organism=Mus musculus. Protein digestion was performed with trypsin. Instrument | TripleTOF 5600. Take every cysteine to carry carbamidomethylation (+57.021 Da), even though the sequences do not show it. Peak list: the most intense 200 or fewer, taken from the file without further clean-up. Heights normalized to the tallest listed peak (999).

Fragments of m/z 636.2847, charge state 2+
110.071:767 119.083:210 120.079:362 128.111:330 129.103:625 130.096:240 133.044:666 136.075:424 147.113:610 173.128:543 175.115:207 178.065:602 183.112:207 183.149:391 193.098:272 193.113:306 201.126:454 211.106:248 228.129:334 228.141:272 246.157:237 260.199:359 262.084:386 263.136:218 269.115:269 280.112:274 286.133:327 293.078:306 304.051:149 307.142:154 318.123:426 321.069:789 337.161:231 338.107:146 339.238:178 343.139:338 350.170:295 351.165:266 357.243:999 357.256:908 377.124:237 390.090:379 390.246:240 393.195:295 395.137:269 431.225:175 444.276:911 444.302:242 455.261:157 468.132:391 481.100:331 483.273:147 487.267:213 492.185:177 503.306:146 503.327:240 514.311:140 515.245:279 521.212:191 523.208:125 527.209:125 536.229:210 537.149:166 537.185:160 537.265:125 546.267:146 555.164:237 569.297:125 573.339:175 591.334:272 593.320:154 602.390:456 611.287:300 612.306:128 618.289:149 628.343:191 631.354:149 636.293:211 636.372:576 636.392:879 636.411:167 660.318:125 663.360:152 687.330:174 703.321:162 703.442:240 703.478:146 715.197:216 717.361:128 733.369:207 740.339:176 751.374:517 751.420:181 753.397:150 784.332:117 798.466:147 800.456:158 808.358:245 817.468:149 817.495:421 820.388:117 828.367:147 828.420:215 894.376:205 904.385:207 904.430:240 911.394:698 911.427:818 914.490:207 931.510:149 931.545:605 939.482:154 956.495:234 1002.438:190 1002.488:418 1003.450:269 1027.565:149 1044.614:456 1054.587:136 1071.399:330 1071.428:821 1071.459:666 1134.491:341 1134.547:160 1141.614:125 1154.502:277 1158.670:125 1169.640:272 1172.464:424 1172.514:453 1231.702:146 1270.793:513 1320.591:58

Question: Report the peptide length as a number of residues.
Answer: Length: 10 residues.

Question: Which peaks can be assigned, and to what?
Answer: y1 147.113; y2 260.199; y3 357.243; y4 444.276; y6 751.374; y7 911.427; y8 1071.428; y8 2+ 536.229; y9 1172.464; b2 201.126; y1-H2O 129.103; y3-H2O 339.238; y5-H2O 573.339; y6-H2O 733.369; y7-NH3 894.376; y8-H2O 2+ 527.209; y9-H2O 1154.502; b2-H2O 183.112; b3-H2O 343.139; a2 173.128; internal-CFS-H2O 377.124; internal-CFS 395.137; internal-CCF 468.132; internal-CCC 481.100; internal-CCFS 555.164; F immonium 120.079; C(cam) immonium 133.044

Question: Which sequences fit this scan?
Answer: VTCCCFSPLK (99%)